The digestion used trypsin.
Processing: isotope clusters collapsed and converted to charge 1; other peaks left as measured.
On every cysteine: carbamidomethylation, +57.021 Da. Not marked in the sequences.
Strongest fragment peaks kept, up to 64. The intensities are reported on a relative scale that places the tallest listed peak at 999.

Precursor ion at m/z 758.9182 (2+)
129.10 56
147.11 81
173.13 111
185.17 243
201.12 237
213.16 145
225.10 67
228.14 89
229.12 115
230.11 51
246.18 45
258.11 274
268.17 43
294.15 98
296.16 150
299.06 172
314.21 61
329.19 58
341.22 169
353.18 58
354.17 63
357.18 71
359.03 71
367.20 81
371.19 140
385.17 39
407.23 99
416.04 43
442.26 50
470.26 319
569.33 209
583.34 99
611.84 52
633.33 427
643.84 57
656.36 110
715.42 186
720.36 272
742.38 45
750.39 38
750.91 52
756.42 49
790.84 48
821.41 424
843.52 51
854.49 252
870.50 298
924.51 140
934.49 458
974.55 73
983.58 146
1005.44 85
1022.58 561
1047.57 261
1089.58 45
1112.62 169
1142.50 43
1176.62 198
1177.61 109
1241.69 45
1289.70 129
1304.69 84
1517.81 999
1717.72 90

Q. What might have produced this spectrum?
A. IVQEILTSPELM[Oxidation]K
ID confidence: very strong
Also possible: nothing close

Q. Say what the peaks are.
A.
y1-H2O: 129.10
y1: 147.11
a2: 185.17
b2: 213.16
y2: 294.15
b3: 341.22
int. QEI-H2O: 353.18
int. VQE: 357.18
int. QEI: 371.19
y3: 407.23
a4: 442.26
b4: 470.26
y5-CH4SO: 569.33
b5: 583.34
y5: 633.33
y11-H2O++: 643.84
y6-CH4SO: 656.36
y6: 720.36
y7: 821.41
y8-CH4SO: 870.50
y8: 934.49
y9-CH4SO: 983.58
y9: 1047.57
y10-CH4SO: 1112.62
y10: 1176.62

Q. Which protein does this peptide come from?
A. Aspartate aminotransferase (LOC113493187, A0A7E5VEX4, Trichoplusia ni), residues 325 to 337.

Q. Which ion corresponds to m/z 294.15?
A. The peak at m/z 294.15 is the ion y2, which here means the last 2 residues (MK), charge 1+.